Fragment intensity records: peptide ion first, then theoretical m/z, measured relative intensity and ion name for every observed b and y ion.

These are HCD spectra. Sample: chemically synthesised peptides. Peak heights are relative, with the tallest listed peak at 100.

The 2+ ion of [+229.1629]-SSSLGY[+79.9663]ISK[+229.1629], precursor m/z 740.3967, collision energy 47
317.202 81 = b(1)+ / 376.276 49 = y(1)+ / 404.234 68 = b(2)+ / 463.308 52 = y(2)+ / 491.266 100 = b(3)+
604.350 35 = b(4)+ / 661.372 84 = b(5)+ / 819.422 4 = y(4)+ / 904.401 18 = b(6)+

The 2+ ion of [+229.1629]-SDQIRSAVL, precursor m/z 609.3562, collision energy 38
132.102 9 = y(1)+ / 231.170 23 = y(2)+ / 302.207 1 = y(3)+ / 317.202 14 = b(1)+ / 415.240 56 = b(5)++
432.229 100 = b(2)+ / 458.756 17 = b(6)++ / 494.275 43 = b(7)++ / 543.809 58 = b(8)++ / 545.341 17 = y(5)+
560.288 62 = b(3)+ / 658.425 8 = y(6)+ / 673.372 34 = b(4)+ / 786.483 49 = y(7)+ / 829.473 1 = b(5)+
901.510 12 = y(8)+ / 987.542 2 = b(7)+

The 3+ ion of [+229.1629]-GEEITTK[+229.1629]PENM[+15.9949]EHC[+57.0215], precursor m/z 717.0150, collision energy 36
179.048 34 = y(1)+ / 316.107 53 = y(2)+ / 416.234 8 = b(2)+ / 445.150 6 = y(3)+ / 545.277 15 = b(3)+
609.361 100 = b(7)++ / 658.361 14 = b(4)+ / 722.408 23 = b(9)++ / 759.409 6 = b(5)+ / 779.430 34 = b(10)++
852.948 7 = b(11)++ / 917.469 17 = b(12)++ / 932.324 9 = y(7)+

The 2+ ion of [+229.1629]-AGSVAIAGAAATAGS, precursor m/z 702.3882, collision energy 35
163.071 5 = y(2)+ / 234.108 3 = y(3)+ / 301.207 5 = b(1)+ / 335.156 5 = y(4)+ / 445.261 5 = b(3)+
544.329 21 = b(4)+ / 615.366 100 = b(5)+ / 728.450 69 = b(6)+ / 799.488 38 = b(7)+ / 856.509 38 = b(8)+
927.546 38 = b(9)+ / 998.583 21 = b(10)+ / 1069.620 8 = b(11)+

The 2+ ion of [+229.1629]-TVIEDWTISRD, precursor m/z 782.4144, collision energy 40
290.146 8 = y(2)+ / 331.218 63 = b(1)+ / 377.178 12 = y(3)+ / 430.286 51 = b(2)+ / 490.262 9 = y(4)+
543.370 28 = b(3)+ / 591.310 9 = y(5)+ / 672.413 21 = b(4)+ / 715.896 5 = b(10)++ / 777.389 100 = y(6)+
787.440 83 = b(5)+ / 892.416 13 = y(7)+ / 973.519 11 = b(6)+ / 1021.458 7 = y(8)+ / 1074.567 9 = b(7)+
1134.543 10 = y(9)+ / 1187.651 1 = b(8)+ / 1233.611 9 = y(10)+ / 1274.683 2 = b(9)+

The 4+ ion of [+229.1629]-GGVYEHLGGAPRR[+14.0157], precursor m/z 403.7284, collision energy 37
189.135 72 = y(1)+ / 221.648 7 = y(3)++ / 287.192 9 = b(1)+ / 293.175 11 = y(8)+++ / 314.188 65 = y(6)++
344.213 64 = b(2)+ / 370.730 80 = y(7)++ / 436.727 16 = b(6)++ / 439.259 25 = y(8)++ / 442.288 13 = y(3)+
443.282 100 = b(3)+ / 503.781 13 = y(9)++ / 570.347 9 = y(5)+ / 606.345 42 = b(4)+ / 627.369 16 = y(6)+
735.387 40 = b(5)+